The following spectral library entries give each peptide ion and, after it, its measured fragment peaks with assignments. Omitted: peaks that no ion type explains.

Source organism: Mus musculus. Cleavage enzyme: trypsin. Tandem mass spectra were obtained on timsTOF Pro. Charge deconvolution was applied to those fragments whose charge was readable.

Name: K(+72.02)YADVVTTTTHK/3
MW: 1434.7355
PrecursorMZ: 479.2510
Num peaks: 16
336.191 9 a2
344.687 5 y6++
435.222 3 b3
443.755 4 y8++
473.245 5 prec-H2O+++
486.269 10 y4
550.246 7 b4
587.312 17 y5
649.316 62 b5
688.363 72 y6
748.380 13 b6
769.410 4 y7-H2O
932.470 5 b8-H2O
1001.528 1 y9
1072.559 8 y10
1435.740 100 prec
ID confidence: strong, 90%

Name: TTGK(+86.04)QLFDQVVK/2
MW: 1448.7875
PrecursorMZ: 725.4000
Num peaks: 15
345.249 1 y3
446.258 1 a4
473.307 1 y4
474.255 4 b4
602.314 3 b5
715.397 1 b6
735.402 9 y6
848.484 12 y7
959.522 2 y8-NH3
976.544 12 y8
1190.676 2 y9
1204.622 1 b10
1247.698 11 y10
1348.743 4 y11
1449.792 100 prec
ID confidence: strong, 90%